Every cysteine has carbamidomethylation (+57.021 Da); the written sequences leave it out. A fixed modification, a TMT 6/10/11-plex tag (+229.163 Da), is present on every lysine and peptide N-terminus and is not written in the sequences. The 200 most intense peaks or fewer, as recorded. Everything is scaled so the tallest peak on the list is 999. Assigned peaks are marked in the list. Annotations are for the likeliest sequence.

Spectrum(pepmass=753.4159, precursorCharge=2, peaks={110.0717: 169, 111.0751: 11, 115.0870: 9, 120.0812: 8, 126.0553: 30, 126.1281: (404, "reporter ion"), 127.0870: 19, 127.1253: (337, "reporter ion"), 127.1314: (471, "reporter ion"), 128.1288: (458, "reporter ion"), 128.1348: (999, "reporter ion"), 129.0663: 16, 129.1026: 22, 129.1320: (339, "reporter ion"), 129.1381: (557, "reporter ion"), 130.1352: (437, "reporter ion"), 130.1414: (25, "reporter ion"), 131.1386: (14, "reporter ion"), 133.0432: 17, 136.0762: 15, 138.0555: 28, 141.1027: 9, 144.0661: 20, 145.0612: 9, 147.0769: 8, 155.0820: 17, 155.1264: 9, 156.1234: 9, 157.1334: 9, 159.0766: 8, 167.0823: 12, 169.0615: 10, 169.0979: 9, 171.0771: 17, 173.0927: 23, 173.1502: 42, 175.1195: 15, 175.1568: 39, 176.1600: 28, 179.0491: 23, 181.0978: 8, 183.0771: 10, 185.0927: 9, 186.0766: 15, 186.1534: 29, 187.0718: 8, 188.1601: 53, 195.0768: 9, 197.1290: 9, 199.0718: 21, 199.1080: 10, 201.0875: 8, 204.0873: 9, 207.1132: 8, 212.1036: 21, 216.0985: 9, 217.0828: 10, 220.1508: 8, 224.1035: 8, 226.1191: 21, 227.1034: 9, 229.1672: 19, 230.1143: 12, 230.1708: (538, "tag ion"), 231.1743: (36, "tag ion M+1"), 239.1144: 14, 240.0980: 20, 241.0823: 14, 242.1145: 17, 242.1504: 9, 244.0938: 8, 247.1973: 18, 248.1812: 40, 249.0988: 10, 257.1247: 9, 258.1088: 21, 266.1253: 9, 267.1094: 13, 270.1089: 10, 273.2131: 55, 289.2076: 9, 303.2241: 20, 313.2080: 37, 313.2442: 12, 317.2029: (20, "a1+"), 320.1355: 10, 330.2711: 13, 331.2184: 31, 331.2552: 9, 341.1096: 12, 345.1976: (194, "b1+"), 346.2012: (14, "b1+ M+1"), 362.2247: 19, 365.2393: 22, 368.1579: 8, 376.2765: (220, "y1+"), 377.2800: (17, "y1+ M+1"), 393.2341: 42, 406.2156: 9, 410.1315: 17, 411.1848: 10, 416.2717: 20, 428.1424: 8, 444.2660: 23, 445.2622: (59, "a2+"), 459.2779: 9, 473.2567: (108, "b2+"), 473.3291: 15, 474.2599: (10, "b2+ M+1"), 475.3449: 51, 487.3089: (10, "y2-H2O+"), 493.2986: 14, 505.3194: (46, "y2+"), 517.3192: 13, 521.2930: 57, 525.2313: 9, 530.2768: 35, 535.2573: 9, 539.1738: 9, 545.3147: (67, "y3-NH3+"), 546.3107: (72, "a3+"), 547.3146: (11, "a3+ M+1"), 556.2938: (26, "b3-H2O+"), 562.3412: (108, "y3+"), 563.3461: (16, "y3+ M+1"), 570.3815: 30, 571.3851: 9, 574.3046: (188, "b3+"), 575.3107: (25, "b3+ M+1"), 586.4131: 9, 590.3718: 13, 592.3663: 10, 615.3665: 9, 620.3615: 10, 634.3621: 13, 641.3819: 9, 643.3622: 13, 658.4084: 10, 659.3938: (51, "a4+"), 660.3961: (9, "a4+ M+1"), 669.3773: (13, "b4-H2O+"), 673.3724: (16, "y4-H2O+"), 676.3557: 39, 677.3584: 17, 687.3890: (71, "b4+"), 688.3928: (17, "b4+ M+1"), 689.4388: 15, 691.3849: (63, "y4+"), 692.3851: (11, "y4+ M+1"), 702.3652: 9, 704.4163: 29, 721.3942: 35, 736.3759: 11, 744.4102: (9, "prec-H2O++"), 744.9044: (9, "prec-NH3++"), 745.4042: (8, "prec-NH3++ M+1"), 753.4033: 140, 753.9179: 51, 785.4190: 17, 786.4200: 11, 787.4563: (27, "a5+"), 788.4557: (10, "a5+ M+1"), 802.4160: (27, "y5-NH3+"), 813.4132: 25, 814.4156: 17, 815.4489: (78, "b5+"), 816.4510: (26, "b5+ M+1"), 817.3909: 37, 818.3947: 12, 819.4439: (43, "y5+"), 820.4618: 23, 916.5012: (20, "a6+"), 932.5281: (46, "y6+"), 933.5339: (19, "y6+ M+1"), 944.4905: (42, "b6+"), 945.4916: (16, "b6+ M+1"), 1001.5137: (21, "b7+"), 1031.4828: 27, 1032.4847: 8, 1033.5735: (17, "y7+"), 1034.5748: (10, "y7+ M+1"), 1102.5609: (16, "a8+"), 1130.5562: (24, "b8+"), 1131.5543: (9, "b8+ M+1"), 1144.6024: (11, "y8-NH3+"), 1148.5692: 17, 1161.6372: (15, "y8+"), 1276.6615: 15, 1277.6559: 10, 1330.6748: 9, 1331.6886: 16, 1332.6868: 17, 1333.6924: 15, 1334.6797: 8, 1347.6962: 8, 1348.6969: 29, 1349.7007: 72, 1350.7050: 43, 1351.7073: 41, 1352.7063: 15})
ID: N(deam)QTLQEGEK
Match confidence: 99%
Modifications: deamidation on N1
Molecular formula: C58[13C]8H110N14[15N]2O23
Calculated monoisotopic mass: 1504.8139 Da
Precursor error: +2.2 ppm
Bonds covered: 8 of 8
Protein match: Vitamin K-dependent gamma-carboxylase (Ggcx, Q9QYC7)
Organism: Mus musculus
Precursor neutral mass: 1504.817 Da
Stretches of unproven order: none

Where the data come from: The sample originates from Mus musculus. Sample conditions: strain: C57BL/6J; material: pancreatic islets.